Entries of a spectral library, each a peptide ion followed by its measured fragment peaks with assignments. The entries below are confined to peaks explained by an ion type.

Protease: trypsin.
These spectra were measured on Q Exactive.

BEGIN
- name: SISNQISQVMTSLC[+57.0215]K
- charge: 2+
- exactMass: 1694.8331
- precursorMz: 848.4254
Ion m/z, RelativeIntensity, Ion
173.129, 10000, a2
1053.507, 9600, y9
307.143, 4417, y2
201.123, 4077, b2
330.140, 4055, int. SNQ
739.348, 3894, y6
1166.590, 3186, y10
608.308, 3091, y5
507.260, 2878, y4
838.419, 2228, y7
202.082, 2144, int. SN
530.257, 2096, b5
243.109, 1843, int. NQ
513.230, 1589, b5-17
147.113, 1561, y1
420.227, 1522, y3
129.102, 1339, y1-18
288.155, 1136, b3
512.246, 1095, b5-18
270.145, 1062, b3-18
1495.720, 637, y13
966.474, 552, y8
130.086, 550, y1-17
443.226, 549, int. ISNQ
402.199, 535, b4
END
Est. probability: 0.99

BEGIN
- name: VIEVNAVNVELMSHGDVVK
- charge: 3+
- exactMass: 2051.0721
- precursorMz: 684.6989
Ion m/z, RelativeIntensity, Ion
185.165, 10000, a2
213.160, 3503, b2
285.156, 2094, int. VNA
1327.668, 1991, y12
325.151, 1555, int. EVN-18
214.119, 1527, int. VN
1114.556, 1470, y10
342.202, 1465, b3
201.123, 1257, int. EV-28
741.390, 1124, y7
343.161, 1099, int. EVN
414.198, 1095, int. EVNA
872.430, 1089, y8
985.514, 1005, y9
186.088, 975, int. NA
243.134, 898, int. IE
147.113, 876, y1
517.299, 820, y5
654.358, 747, y6
1213.626, 731, y11
186.124, 648, int. VN-28
229.118, 555, int. EV
211.108, 548, int. EV-18
1426.736, 530, y13
246.181, 499, y2
158.093, 496, int. NA-28
215.139, 493, int. IE-28
399.199, 345, int. NAVN
384.224, 314, int. VNAV
1096.547, 310, y10-18
END
Est. probability: 0.99

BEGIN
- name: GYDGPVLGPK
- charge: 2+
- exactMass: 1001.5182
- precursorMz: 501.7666
Ion m/z, RelativeIntensity, Ion
193.097, 10000, a2
136.076, 5498, Imm-Y
782.441, 2803, y8
667.414, 1960, y7
301.187, 1771, y3
86.097, 1357, Imm-L/I
221.092, 1317, b2
414.271, 1068, y4
70.066, 1030, Imm-P
610.392, 725, y6
244.166, 638, y2
129.102, 379, y1-18
72.082, 317, Imm-V
336.119, 298, b3
147.113, 296, y1
84.081, 294, Imm-K-17
764.430, 272, y8-18
279.098, 249, int. YD
155.082, 248, int. GP
369.177, 207, int. DGPV
254.150, 201, int. GPV
226.155, 195, y2-18
END
Est. probability: 0.99